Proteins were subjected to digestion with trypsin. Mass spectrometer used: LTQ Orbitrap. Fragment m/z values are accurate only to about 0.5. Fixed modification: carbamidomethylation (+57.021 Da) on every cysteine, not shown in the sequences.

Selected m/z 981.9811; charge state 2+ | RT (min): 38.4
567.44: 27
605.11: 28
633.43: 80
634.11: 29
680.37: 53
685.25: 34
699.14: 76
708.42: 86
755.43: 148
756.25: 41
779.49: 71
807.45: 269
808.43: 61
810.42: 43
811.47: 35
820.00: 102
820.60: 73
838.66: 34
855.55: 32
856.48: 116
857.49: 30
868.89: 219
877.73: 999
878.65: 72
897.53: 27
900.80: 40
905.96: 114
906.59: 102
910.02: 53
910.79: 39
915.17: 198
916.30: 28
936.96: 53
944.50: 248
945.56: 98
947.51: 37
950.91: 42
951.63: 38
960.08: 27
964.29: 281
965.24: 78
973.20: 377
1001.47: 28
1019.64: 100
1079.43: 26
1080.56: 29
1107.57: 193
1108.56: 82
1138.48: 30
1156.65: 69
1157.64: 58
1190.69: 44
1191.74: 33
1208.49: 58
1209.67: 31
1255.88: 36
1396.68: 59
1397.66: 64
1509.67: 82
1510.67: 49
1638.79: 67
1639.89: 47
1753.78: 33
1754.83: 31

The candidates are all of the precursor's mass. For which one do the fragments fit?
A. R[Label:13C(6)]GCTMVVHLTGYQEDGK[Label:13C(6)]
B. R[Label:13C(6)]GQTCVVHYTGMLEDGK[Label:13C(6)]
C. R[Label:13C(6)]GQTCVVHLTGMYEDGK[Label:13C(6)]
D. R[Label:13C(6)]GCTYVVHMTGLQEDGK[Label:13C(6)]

(B)
Ion matches (b and y): 10 for A, 22 for B, 16 for C and 8 for D.

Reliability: very strong
Ion assignments: 567.44 y5, 633.43 b11 2+, 708.42 b6, 755.43 y7, 756.25 y7 M+1, 779.49 a7, 807.45 b7, 820.00 b14 2+, 856.48 y8, 857.49 y8 M+1, 877.73 b15 2+, 905.96 b16 2+, 944.50 b8, 945.56 b8 M+1, 973.20 precursor-H2O 2+, 1001.47 y9-H2O, 1019.64 y9, 1107.57 b9, 1108.56 b9 M+1, 1138.48 y10-H2O, 1156.65 y10, 1157.64 y10 M+1, 1190.69 b10-H2O, 1208.49 b10, 1209.67 b10 M+1, 1396.68 b12, 1397.66 b12 M+1, 1509.67 b13, 1510.67 b13 M+1, 1638.79 b14, 1639.89 b14 M+1, 1753.78 b15, 1754.83 b15 M+1